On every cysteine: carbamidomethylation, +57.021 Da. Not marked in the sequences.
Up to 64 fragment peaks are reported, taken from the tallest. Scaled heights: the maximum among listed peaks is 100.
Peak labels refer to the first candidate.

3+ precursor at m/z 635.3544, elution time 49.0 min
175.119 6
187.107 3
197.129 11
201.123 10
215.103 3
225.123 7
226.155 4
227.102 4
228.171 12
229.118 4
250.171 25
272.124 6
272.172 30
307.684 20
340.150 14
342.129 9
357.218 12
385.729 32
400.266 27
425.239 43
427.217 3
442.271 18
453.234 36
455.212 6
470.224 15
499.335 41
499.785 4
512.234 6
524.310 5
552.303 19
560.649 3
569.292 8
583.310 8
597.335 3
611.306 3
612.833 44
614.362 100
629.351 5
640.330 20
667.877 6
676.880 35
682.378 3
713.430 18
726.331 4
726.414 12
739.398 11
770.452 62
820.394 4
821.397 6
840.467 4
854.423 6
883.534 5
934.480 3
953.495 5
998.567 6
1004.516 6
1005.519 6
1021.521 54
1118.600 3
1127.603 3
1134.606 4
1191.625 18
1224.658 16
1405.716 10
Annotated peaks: 175.12 -> y1 +R; 272.17 -> y2 +P; 400.27 -> y3 +K; 499.34 -> y4 +V; 250.17 -> y4++; 614.36 -> y5 +D; 307.68 -> y5++; 713.43 -> y6 +V; 357.22 -> y6++; 770.45 -> y7 +G; 385.73 -> y7++; 883.53 -> y8 +L; 442.27 -> y8++; 998.57 -> y9 +D; 499.79 -> y9++; 1127.60 -> y10 +E; 1224.66 -> y11 +P; 612.83 -> y11++; 676.88 -> y12++ +K; 726.41 -> y13++ +V; 840.47 -> y15++ +DI; 560.65 -> y15+++; 225.12 -> b2 +[-17.0265]-QL; 340.15 -> b3 +D; 453.23 -> b4 +I; 552.30 -> b5 +V; 1021.52 -> b9; 1134.61 -> b10 +L; 1191.63 -> b11 +G; 1405.72 -> b13 +VD; 597.34 -> y5-NH3; 667.88 -> y12-H2O++; 197.13 -> a2; 425.24 -> a4; 524.31 -> a5; 629.35 -> precursor-H2O+++; 187.11 -> int(VD-CO); 201.12 -> int(LD-CO); 215.10 -> int(VD); 226.16 -> int(KP); 227.10 -> int(PE); 228.17 -> int(VK); 229.12 -> int(LD); 272.12 -> int(GVD); 342.13 -> int(PED); 455.21 -> int(PEDL); 470.22 -> int(KPED); 512.23 -> int(PEDLG); 611.31 -> int(PEDLGV)
Ranked matches:
1. [-17.0265]-QLDIVKPEDLGVDVKPR: 99%
Mods: cyclisation to pyroglutamate on the N-terminus
Intensity explained: 90%
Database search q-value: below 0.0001
Taxon: Cupriavidus necator
Neutral mass: 1903.041 Da
Order taken from the database: Q1-L2

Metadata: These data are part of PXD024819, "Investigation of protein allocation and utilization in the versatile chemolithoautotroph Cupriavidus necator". Sample from Cupriavidus necator H16. Experimental condition: strain: H16 (DSM 428); genome: GCA_000009285.2; material: whole cells; setting: chemostat steady state; medium: minimal medium, ammonium limitation (fructose carbon source); dilution rate: 0.20 per hour. Protein digestion was performed with trypsin. Note that the data were acquired on Q Exactive HF with HCD fragmentation.